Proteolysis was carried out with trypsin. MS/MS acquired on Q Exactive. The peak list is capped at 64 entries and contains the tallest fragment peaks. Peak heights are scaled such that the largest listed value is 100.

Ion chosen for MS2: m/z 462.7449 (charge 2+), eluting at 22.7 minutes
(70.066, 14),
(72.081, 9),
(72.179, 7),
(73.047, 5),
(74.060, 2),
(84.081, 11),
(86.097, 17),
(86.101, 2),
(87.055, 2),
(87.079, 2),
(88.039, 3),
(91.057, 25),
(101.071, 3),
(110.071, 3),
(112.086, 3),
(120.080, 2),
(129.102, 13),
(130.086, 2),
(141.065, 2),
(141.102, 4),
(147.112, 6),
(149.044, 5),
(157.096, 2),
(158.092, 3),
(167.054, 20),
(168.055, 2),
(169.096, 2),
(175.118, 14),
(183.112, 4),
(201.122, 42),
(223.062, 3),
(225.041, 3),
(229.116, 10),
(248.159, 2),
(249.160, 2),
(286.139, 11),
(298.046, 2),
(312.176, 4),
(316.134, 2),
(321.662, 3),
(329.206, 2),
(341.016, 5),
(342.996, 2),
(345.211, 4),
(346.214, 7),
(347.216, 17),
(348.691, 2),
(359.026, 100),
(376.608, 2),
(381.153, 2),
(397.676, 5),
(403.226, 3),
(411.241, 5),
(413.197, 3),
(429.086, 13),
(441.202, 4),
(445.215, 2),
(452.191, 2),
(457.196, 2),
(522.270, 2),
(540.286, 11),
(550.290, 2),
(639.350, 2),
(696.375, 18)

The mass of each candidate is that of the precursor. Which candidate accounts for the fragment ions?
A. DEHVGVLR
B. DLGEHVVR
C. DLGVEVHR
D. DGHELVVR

DLGVEVHR, option C. How many b and y ions match? 1 for A, 6 for B, 9 for C and 1 for D.

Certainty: firm, 99%
Interpreted peaks:
- 175.118: y1 +R
- 312.176: y2 +H
- 411.241: y3 +V
- 540.286: y4 +E
- 639.350: y5 +V
- 696.375: y6 +G
- 348.691: y6++
- 229.116: b2 +DL
- 286.139: b3 +G
- 158.092: y1-NH3
- 522.270: y4-H2O
- 88.039: a1
- 201.122: a2
- 72.081: imm(V)
- 86.097: imm(L/I)
- 110.071: imm(H)
- 112.086: imm(R-NH3)